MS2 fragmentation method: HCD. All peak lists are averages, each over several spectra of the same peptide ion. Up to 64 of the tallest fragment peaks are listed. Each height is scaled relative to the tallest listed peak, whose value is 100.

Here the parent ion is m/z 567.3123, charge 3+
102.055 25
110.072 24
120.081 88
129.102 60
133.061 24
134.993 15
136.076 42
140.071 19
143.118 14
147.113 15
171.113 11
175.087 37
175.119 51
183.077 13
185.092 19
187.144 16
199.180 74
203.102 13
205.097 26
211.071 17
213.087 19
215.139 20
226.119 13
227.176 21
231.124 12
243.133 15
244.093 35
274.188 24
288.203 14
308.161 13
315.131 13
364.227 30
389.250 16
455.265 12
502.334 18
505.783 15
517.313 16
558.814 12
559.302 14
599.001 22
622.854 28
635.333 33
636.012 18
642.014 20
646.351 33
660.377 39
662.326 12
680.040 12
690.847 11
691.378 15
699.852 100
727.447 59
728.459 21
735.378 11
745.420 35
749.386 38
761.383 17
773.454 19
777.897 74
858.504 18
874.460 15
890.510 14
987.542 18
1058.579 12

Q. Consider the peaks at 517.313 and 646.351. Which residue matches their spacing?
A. gap=129.038; residue=glutamate (E); residue mass=129.043

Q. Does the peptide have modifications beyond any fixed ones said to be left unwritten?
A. The answer is yes: acetylation on K14.

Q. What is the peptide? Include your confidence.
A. LIDQATAEIVETAK(ac)R
Chance of being right: 99%

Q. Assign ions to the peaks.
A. y1 +R 175.119, y4 +TAK(ac) 517.313, y5 +E 646.351, y6 +V 745.420, y7 +I 858.504, y8 +E 987.542, y9 +A 1058.579, b2 +LI 227.176, a2 199.180, immonium E 102.055, immonium K(ac) 143.118

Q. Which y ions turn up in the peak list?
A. y1, y4, y5, y6, y7, y8 and y9.

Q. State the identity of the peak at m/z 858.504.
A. What appears at m/z 858.504 is y7, namely the last 7 residues (IVETAKR), charge 1+.

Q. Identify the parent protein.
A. Small ribosomal subunit protein uS10 (rpsJ, P0A7R5), residues 17 to 31.